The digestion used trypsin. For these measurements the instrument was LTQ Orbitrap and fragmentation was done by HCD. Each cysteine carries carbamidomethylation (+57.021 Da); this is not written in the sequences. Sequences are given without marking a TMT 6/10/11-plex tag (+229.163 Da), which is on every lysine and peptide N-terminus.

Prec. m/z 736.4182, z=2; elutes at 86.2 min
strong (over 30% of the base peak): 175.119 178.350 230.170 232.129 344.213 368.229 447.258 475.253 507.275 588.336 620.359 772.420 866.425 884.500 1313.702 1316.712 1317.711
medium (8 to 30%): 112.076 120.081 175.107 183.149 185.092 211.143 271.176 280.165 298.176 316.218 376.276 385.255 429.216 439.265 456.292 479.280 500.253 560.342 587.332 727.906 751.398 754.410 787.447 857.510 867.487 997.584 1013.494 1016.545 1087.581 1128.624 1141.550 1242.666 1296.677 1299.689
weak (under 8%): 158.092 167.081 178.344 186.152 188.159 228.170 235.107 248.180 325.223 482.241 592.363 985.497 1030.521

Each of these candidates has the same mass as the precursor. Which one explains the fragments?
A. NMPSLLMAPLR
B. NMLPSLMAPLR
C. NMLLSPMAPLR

Option: B; peptide: NMLPSLMAPLR. Counting the matched b and y ions gives 11 for A, 14 for B and 12 for C.

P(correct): 99%
Peak labels: 158.092 (y1-NH3), 167.081 (internal PS-H2O), 175.119 (y1), 183.149 (internal LP-CO), 185.092 (internal PS), 211.143 (internal LP), 230.170 (intact tag), 271.176 (y2-NH3), 280.165 (internal LPS-H2O), 298.176 (internal LPS), 316.218 (a1), 344.213 (b1), 368.229 (y3-NH3), 385.255 (y3), 429.216 (internal MLPS), 439.265 (y4-NH3), 447.258 (a2), 456.292 (y4), 475.253 (b2), 500.253 (internal PSLMA), 560.342 (a3), 587.332 (y5), 588.336 (b3), 727.906 (precursor-NH3++), 754.410 (b5-H2O), 772.420 (b5), 787.447 (y7), 867.487 (b6-H2O), 884.500 (y8), 997.584 (y9), 1016.545 (b7), 1087.581 (b8), 1128.624 (y10)